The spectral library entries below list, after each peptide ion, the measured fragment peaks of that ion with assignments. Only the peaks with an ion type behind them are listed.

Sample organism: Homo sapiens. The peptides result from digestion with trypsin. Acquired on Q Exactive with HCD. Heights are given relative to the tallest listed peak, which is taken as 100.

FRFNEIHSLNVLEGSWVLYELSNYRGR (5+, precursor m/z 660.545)
(136.076,66) "imm(Y)"
(159.092,100) "imm(W)"
(173.129,29) "SL-CO internal"
(175.119,28) "y1"
(185.165,26) "VL-CO internal"
(201.124,29) "SL internal"
(213.160,13) "VL internal"
(293.114,16) "YE internal"
(433.239,14) "y7(2+)"
(497.757,16) "y8(2+)"
(579.290,63) "y9(2+)"
(629.821,63) "b10(2+)"
(635.832,88) "y10(2+)"
(665.357,14) "y5"
(679.357,62) "b11(2+)"
(685.367,42) "y11(2+)"
(735.898,18) "b12(2+)"
(736.396,31) "b12(2+) M+1"
(778.408,19) "y12(2+)"
(807.416,15) "b6"
(850.440,22) "y14(2+)"
(863.443,21) "b15-H2O(2+)"
(914.946,16) "y15(2+)"
(915.455,25) "y15(2+) M+1"
Reliability: almost certain, 99%